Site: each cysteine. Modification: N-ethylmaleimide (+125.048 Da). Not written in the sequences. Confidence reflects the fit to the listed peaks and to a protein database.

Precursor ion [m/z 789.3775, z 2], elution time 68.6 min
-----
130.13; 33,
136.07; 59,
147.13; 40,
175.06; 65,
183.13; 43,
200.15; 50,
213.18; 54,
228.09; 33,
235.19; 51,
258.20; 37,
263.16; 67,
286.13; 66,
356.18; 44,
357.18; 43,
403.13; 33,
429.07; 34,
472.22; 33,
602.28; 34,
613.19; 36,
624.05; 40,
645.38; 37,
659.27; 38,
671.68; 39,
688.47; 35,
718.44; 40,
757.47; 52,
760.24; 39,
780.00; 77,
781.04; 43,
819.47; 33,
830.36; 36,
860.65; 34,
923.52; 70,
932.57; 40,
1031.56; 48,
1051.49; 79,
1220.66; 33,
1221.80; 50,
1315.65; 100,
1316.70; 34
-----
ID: YVTYQYDLELDR
Posterior probability: 0.99
Formula: C72H104N16O24; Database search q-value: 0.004; Neutral mass: 1576.740 Da
Annotation:
-----
130.13; 33 none,
136.07; 59 none,
147.13; 40 none,
175.06; 65 y1,
183.13; 43 none,
200.15; 50 none,
213.18; 54 none,
228.09; 33 none,
235.19; 51 a2,
258.20; 37 none,
263.16; 67 b2,
286.13; 66 none,
356.18; 44 none,
357.18; 43 none,
403.13; 33 y3,
429.07; 34 none,
472.22; 33 none,
602.28; 34 none,
613.19; 36 none,
624.05; 40 none,
645.38; 37 y5,
659.27; 38 none,
671.68; 39 none,
688.47; 35 none,
718.44; 40 none,
757.47; 52 none,
760.24; 39 y6,
780.00; 77 none,
781.04; 43 none,
819.47; 33 none,
830.36; 36 none,
860.65; 34 none,
923.52; 70 y7,
932.57; 40 none,
1031.56; 48 none,
1051.49; 79 y8,
1220.66; 33 none,
1221.80; 50 none,
1315.65; 100 y10,
1316.70; 34 y10 M+1
-----

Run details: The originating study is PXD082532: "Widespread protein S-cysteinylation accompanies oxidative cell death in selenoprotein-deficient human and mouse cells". The study's record names Homo sapiens and Mus musculus. Recorded for this sample: extract: in-gel tryptic digest. Proteolysis: trypsin. The peptide ions were fragmented by HCD; the mass spectrometer was Orbitrap Fusion Lumos. Low-resolution MS/MS; allow 0.5 m/z on fragment masses.